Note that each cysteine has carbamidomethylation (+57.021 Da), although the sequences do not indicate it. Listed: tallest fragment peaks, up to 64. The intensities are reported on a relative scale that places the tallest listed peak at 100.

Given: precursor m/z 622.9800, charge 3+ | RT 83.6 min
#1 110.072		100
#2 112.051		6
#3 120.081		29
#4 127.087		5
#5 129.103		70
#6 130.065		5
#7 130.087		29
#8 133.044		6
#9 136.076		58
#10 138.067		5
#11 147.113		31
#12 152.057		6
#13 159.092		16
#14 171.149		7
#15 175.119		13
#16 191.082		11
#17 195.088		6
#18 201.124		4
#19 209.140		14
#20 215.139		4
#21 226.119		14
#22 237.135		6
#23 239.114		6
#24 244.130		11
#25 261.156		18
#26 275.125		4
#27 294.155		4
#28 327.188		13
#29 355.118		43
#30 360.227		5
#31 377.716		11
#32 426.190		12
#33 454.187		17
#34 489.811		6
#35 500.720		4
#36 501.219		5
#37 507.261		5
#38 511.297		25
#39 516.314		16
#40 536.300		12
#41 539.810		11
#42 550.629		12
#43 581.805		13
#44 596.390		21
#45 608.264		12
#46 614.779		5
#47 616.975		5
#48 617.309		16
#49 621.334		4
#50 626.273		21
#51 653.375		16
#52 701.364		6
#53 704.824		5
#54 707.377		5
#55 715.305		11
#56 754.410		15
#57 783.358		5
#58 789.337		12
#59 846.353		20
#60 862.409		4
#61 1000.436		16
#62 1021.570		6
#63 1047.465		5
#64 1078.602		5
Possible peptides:
#1 CGHVTAYGPGLTHGVVNK: almost certain
Formula: C81H127N25O24S; Explained intensity: 77%; Backbone bonds with an ion: 14 of 17; Precursor neutral mass: 1865.918 Da
Explained peaks: 110.072 imm. H; 129.103 y1-H2O; 130.087 y1-NH3; 133.044 a1; 136.076 imm. Y; 147.113 y1; 195.088 int GH; 201.124 int VT; 209.140 int HV-CO; 215.139 int LT; 237.135 int HV; 239.114 int TH; 244.130 y2-NH3; 261.156 y2; 294.155 int GHV; 327.188 y6²⁺; 355.118 b3; 360.227 y3; 377.716 y7²⁺; 426.190 a4; 454.187 b4; 500.720 b10²⁺; 501.219 b10²⁺+i; 511.297 y10²⁺; 516.314 y5; 539.810 y11²⁺; 550.629 y16³⁺; 608.264 b6-H2O; 616.975 precursor-H2O³⁺; 617.309 precursor-NH3³⁺; 621.334 y12²⁺; 626.273 b6; 653.375 y6; 704.824 b14²⁺; 707.377 y14²⁺; 754.410 y7; 789.337 b7; 846.353 b8; 1000.436 b10; 1021.570 y10; 1078.602 y11

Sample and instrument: Species of origin: Homo sapiens. Recorded for this sample: material: cells; extract: HLA class I bound peptides (immunoprecipitation); fraction: SCX fraction 3. The experiment used HCD for fragmentation.